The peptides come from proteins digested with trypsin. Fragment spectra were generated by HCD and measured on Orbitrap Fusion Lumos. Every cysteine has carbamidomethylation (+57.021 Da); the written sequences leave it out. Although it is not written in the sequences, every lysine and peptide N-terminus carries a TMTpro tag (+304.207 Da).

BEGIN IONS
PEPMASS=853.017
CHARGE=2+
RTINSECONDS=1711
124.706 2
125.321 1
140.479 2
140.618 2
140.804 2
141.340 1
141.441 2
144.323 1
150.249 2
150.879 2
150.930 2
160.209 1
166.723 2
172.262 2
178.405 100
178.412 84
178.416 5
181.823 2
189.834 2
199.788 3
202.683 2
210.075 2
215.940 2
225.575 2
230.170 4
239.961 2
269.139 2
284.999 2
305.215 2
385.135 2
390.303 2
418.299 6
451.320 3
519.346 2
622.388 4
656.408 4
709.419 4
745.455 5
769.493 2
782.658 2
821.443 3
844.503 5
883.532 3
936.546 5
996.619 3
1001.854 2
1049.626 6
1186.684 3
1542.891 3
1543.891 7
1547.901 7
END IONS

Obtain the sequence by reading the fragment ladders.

The precursor appears at m/z 853.017 with charge 2+; its neutral mass is 1704.019 Da.

y ladder, read from the C-terminal end, beginning with water plus a proton (19.018):
y1 451.320: +432.302 = K(+304.21)
y3 622.388: +171.068 = possibly G + N (order not shown)
y4 709.419: +87.031 = S
y6 936.546: +227.127 = possibly A + R, or L/I + N, or Q + V (order not shown)
y7 1049.626: +113.080 = L/I
y8 1186.684: +137.058 = H
From the last y ion up to MH+: 518.34 = possibly L/I + T, after taking off the terminal +304.21 (order not shown)

b ladder as read from the N-terminus, with a proton (1.007) as the base:
b1 418.299: +417.292 = L/I with the terminal +304.21
b2 519.346: +101.047 = T
b3 656.408: +137.062 = H
b4 769.493: +113.085 = L/I
b5 883.532: +114.039 = N
b6 996.619: +113.087 = L/I

These singly charged ions give only part of the sequence: LTHLNLS[171.068 Da]K. Read L as L or I.

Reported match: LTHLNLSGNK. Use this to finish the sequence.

The gap of 171.068 is GN, calculated 171.064.
Whole peptide: calculated 1704.018 Da, measured 1704.019.

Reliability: secure
Peak labels:
305.215 tag ion
390.303 a1
418.299 b1
451.320 y1
519.346 b2
622.388 y3
656.408 b3
709.419 y4
769.493 b4
844.503 prec-NH3^2+
883.532 b5
936.546 y6
996.619 b6
1049.626 y7
1186.684 y8